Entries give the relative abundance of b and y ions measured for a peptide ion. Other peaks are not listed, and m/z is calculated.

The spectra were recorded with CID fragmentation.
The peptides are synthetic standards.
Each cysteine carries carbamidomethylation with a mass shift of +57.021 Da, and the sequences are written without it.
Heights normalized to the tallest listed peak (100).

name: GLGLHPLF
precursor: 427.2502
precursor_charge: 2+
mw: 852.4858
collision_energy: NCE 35
productMz: [166.086, 171.113, 228.134, 313.687, 341.218, 342.197, 344.711, 376.223, 398.739, 478.277, 513.282, 575.330, 626.366, 683.388, 688.414]
int: [15, 21, 4, 4, 3, 2, 4, 12, 3, 13, 6, 1, 4, 100, 26]
ann: ["y1+", "b2+", "b3+", "y5++", "b4+", "y6++", "b7++", "y3+", "y7++", "b5+", "y4+", "b6+", "y5+", "y6+", "b7+"]

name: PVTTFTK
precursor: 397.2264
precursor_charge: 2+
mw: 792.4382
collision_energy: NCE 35
productMz: [147.113, 197.128, 248.160, 298.176, 496.277, 546.292, 597.324, 647.340, 696.393]
int: [2, 20, 2, 5, 6, 1, 100, 2, 15]
ann: ["y1+", "b2+", "y2+", "b3+", "y4+", "b5+", "y5+", "b6+", "y6+"]

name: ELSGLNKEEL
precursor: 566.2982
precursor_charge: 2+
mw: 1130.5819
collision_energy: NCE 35
productMz: [243.134, 261.145, 330.166, 371.708, 387.187, 390.187, 436.230, 445.235, 500.271, 500.751, 501.777, 518.282, 614.314, 632.325, 742.409, 745.409, 802.430, 871.452, 889.463, 1000.495]
int: [25, 7, 2, 6, 4, 3, 3, 11, 15, 100, 3, 11, 6, 30, 4, 4, 10, 19, 27, 24]
ann: ["b2+", "y2+", "b3+", "b7++", "b4+", "y3+", "b8++", "y8++", "b5+", "b9++", "y9++", "y4+", "b6+", "y5+", "b7+", "y6+", "y7+", "b8+", "y8+", "b9+"]

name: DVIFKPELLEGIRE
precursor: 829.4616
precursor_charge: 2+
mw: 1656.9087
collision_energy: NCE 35
productMz: [328.187, 474.267, 475.255, 528.290, 592.832, 603.350, 665.872, 677.884, 700.403, 716.394, 722.414, 755.935, 771.948, 942.529, 958.520, 1055.614, 1183.668, 1184.656, 1330.737]
int: [7, 6, 4, 2, 8, 3, 5, 1, 2, 4, 12, 7, 10, 1, 2, 100, 11, 7, 7]
ann: ["b3+", "y4+", "b4+", "y9++", "b10++", "b5+", "y11++", "b12++", "b6+", "y6+", "y12++", "b13++", "y13++", "b8+", "y8+", "b9+", "y10+", "b10+", "y11+"]

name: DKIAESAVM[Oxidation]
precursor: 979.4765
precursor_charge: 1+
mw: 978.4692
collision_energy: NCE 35
productMz: [357.213, 423.191, 428.250, 552.233, 557.293, 623.271, 644.325, 715.362, 736.355, 814.430, 864.450]
int: [1, 2, 2, 2, 13, 5, 8, 31, 3, 100, 10]
ann: ["b3+", "y4+", "b4+", "y5+", "b5+", "y6+", "b6+", "b7+", "y7+", "b8+", "y8+"]

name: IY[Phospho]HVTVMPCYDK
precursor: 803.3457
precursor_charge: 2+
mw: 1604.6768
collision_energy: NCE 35
productMz: [262.140, 357.121, 397.186, 407.167, 425.203, 456.701, 462.706, 494.180, 556.759, 585.234, 591.248, 593.248, 625.289, 672.779, 682.286, 694.296, 730.293, 746.804, 793.364, 813.327, 912.395, 924.405, 1013.443, 1021.458, 1112.511, 1181.488, 1249.570, 1344.552, 1459.579]
int: [2, 10, 1, 1, 8, 2, 3, 30, 3, 10, 7, 39, 32, 13, 96, 17, 12, 30, 95, 88, 28, 67, 100, 3, 27, 4, 14, 5, 10]
ann: ["y2+", "b2+", "b6++", "y6++", "y3+", "y7++", "b7++", "b3+", "y9++", "y4+", "b9++", "b4+", "y10++", "b10++", "y5+", "b5+", "b11++", "y11++", "b6+", "y6+", "y7+", "b7+", "y8+", "b8+", "y9+", "b9+", "y10+", "b10+", "b11+"]

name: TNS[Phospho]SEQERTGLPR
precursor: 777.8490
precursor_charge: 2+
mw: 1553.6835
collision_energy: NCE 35
productMz: [272.172, 385.256, 414.738, 442.277, 470.128, 478.767, 543.325, 557.214, 585.725, 586.805, 599.171, 642.267, 670.304, 690.793, 699.426, 727.229, 828.469, 856.272, 956.527, 1012.373, 1113.421, 1170.442, 1283.526, 1380.579]
int: [13, 7, 2, 11, 6, 16, 26, 2, 2, 100, 2, 5, 57, 3, 19, 3, 4, 2, 4, 4, 3, 3, 16, 2]
ann: ["y2+", "y3+", "y7++", "y4+", "b4+", "y8++", "y5+", "b9++", "b10++", "y10++", "b5+", "b11++", "y11++", "b12++", "y6+", "b6+", "y7+", "b7+", "y8+", "b8+", "b9+", "b10+", "b11+", "b12+"]

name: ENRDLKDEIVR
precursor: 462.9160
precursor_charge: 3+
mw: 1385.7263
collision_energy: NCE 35
productMz: [175.119, 244.093, 274.187, 314.656, 316.174, 378.704, 387.271, 436.217, 436.764, 494.277, 500.738, 515.221, 516.314, 557.280, 572.328, 606.815, 628.305, 629.349, 631.341, 756.400, 871.427]
int: [10, 3, 30, 1, 3, 40, 48, 31, 18, 31, 11, 6, 47, 11, 2, 8, 8, 2, 100, 3, 1]
ann: ["y1+", "b2+", "y2+", "b5++", "y5++", "b6++", "y3+", "b7++", "y7++", "y8++", "b8++", "b4+", "y4+", "b9++", "y9++", "b10++", "b5+", "y10++", "y5+", "b6+", "b7+"]

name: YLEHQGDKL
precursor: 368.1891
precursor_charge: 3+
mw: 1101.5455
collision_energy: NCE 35
productMz: [132.102, 260.197, 272.132, 277.155, 280.656, 336.161, 349.185, 406.197, 413.706, 432.245, 470.248, 486.233, 543.256, 560.304]
int: [2, 5, 10, 21, 6, 7, 15, 7, 100, 6, 95, 4, 9, 5]
ann: ["y1+", "y2+", "b4++", "b2+", "y5++", "b5++", "y6++", "b3+", "y7++", "y4+", "y8++", "b8++", "b4+", "y5+"]

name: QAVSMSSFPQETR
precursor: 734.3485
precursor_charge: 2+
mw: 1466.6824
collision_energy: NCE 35
productMz: [276.167, 299.171, 386.203, 405.209, 432.714, 476.230, 517.244, 541.750, 585.266, 604.276, 630.321, 634.801, 670.319, 691.308, 777.389, 838.376, 864.421, 935.429, 951.453, 1063.488, 1082.494, 1169.526, 1192.530, 1268.594]
int: [7, 11, 7, 7, 7, 7, 15, 7, 22, 19, 100, 56, 74, 22, 30, 15, 37, 7, 100, 4, 22, 41, 4, 22]
ann: ["y2+", "b3+", "b4+", "y3+", "y7++", "y8++", "b5+", "y9++", "y10++", "b6+", "y5+", "y11++", "y12++", "b7+", "y6+", "b8+", "y7+", "b9+", "y8+", "b10+", "y9+", "y10+", "b11+", "y11+"]

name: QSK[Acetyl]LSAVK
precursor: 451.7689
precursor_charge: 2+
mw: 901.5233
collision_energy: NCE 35
productMz: [147.113, 216.098, 246.181, 317.218, 344.224, 386.203, 387.740, 404.250, 499.287, 517.334, 657.357, 687.440, 756.425, 774.472]
int: [27, 3, 14, 23, 12, 5, 2, 100, 4, 41, 2, 23, 7, 5]
ann: ["y1+", "b2+", "y2+", "y3+", "y6++", "b3+", "y7++", "y4+", "b4+", "y5+", "b6+", "y6+", "b7+", "y7+"]